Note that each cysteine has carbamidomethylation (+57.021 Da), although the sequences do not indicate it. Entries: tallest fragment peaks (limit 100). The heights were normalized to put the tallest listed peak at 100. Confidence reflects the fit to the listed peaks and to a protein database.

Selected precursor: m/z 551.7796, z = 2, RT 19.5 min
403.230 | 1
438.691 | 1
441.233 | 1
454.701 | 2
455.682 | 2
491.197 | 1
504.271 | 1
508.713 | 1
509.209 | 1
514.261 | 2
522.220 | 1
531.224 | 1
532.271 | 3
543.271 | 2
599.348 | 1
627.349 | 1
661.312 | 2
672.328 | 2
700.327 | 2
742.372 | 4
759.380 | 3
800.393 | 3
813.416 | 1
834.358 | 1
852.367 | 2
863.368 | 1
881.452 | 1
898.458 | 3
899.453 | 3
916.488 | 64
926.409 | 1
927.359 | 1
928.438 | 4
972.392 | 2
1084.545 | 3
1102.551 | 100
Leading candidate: ADVREELDR (confidence 99%)
Modifications: none | Formula: C44H75N15O18 | Calculated monoisotopic mass: 1101.5415 Da | Error: +2.9 ppm | Bonds covered: 6 of 8 | Observed mass: 1101.545 Da | Order taken from the database: A1-D2, V3-R4
Ion assignments: {"403.23": "y3+", "514.26": "y4-H2O+", "532.27": "y4+", "543.27": "parent-NH3++", "661.31": "y5+", "672.33": "a6+", "700.33": "b6+", "800.39": "y6-NH3+", "813.42": "b7+", "899.45": "y7-NH3+", "916.49": "y7+", "928.44": "b8+", "1102.55": "parent+"}

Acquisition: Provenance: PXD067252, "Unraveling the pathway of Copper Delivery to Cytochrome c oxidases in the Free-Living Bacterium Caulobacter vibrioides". Species sampled: Caulobacter vibrioides NA1000. The sample: strain: NA1000; material: whole cells. Enzyme: trypsin. MS/MS acquired on timsTOF Pro.